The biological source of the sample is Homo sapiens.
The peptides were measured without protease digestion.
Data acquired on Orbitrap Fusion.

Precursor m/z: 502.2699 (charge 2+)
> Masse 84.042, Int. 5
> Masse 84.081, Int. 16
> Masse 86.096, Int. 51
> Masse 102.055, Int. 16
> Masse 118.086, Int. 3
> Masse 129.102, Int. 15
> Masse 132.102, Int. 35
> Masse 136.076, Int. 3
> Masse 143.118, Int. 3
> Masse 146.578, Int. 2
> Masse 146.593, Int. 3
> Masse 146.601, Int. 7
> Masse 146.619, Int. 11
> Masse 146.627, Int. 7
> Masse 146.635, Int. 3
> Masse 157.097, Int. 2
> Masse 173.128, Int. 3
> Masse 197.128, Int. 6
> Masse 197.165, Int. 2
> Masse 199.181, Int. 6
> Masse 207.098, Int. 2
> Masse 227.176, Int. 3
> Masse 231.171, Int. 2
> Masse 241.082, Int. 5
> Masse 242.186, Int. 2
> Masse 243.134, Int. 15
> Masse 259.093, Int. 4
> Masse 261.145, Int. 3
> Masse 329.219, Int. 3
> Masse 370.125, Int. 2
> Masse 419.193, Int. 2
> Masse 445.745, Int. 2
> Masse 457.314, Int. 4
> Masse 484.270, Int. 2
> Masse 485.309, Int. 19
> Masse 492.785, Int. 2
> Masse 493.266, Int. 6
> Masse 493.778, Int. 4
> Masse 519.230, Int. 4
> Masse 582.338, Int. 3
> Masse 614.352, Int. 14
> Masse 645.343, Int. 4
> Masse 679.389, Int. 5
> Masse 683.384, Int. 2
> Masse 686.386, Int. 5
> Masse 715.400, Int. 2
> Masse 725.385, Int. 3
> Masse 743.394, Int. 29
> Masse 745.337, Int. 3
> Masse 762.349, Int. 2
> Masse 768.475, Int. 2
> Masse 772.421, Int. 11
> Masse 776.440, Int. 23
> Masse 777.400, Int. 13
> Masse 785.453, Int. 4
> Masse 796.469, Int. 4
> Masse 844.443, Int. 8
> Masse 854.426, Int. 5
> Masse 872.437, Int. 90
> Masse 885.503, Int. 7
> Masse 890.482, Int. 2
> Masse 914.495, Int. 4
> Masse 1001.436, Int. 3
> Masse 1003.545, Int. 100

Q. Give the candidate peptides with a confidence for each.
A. KLSGVEEEL
Chance of being right: 0.99
Lower-ranked matches: none found

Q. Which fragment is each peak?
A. y1 = 132.102, y2 = 261.145, y4 = 519.230, y7 = 762.349, b2 = 242.186, b3 = 329.219, b5 = 485.309, b6 = 614.352, b7 = 743.394, b8 = 872.437, y2-H2O = 243.134, b7-H2O = 725.385, b8-H2O = 854.426, a5 = 457.314, a7 = 715.400, a8 = 844.443, p-H2O^2 = 493.266, int(GV-CO) = 129.102, int(GV) = 157.097, int(EE-H2O) = 241.082, int(EE) = 259.093, imm(K-NH3) = 84.081, imm(L/I) = 86.096, imm(E) = 102.055

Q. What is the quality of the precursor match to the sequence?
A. Theoretical m/z 502.2689; mass error +1.9 ppm.

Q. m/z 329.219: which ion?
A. m/z 329.219 is identified as b3, representing the first 3 residues (KLS), charge 1+.

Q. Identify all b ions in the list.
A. b2, b3, b5, b6, b7 and b8.

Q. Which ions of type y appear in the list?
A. y1, y2, y4 and y7.